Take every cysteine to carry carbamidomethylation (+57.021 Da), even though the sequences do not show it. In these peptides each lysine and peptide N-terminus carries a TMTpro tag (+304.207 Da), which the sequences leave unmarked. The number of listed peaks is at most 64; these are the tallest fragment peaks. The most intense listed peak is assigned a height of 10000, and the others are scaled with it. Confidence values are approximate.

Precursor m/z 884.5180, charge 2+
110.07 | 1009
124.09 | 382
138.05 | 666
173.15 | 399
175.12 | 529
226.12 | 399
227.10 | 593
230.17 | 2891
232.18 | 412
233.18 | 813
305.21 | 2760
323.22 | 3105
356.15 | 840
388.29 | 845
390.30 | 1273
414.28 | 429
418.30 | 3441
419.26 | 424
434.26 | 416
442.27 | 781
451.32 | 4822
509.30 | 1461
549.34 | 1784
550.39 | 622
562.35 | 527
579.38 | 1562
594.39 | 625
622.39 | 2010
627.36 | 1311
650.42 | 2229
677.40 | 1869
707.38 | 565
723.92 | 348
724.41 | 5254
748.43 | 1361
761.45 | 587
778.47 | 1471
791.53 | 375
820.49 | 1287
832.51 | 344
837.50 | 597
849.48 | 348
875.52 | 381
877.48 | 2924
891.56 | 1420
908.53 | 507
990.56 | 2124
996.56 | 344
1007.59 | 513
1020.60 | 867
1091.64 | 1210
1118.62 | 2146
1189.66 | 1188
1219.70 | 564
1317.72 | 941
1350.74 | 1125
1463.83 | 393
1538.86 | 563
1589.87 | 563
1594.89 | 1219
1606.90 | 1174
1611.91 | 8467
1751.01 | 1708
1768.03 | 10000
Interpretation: LMQAELQAQK (99%)
PTMs: only the fixed ones; Elemental formula: C65[13C]14H136N16[15N]4O22S; Monoisotopic mass: 1767.0210 Da; Precursor mass error: +0.3 ppm; Cleavages seen: 9 of 9; Organism: Python bivittatus; Observed mass: 1767.021 Da; Stretches of unproven order: none
Interpreted peaks: y1 = 451.32; y2 = 579.38; y3 = 650.42; y4 = 778.47; y5 = 891.56; y6 = 1020.60; y7 = 1091.64; y8 = 1219.70; y9 = 1350.74; b1 = 418.30; b2 = 549.34; b3 = 677.40; b4 = 748.43; b5 = 877.48; b6 = 990.56; b7 = 1118.62; b8 = 1189.66; b9 = 1317.72; y2-NH3 = 562.35; y4-NH3 = 761.45; a1 = 390.30; a5 = 849.48; p-H2O^2+ = 875.52; p = 1768.03; intact tag = 305.21

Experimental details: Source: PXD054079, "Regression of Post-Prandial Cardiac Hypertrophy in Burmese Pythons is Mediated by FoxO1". The sample analysed here came from Python bivittatus. Conditions of this sample: material: heart ventricle tissue; mixed: pooled feeding timepoints (TMT multiplex). Digestion was done with trypsin. The measurements were made on Q Exactive HF-X. Note that fragments of known charge are reported as if singly charged.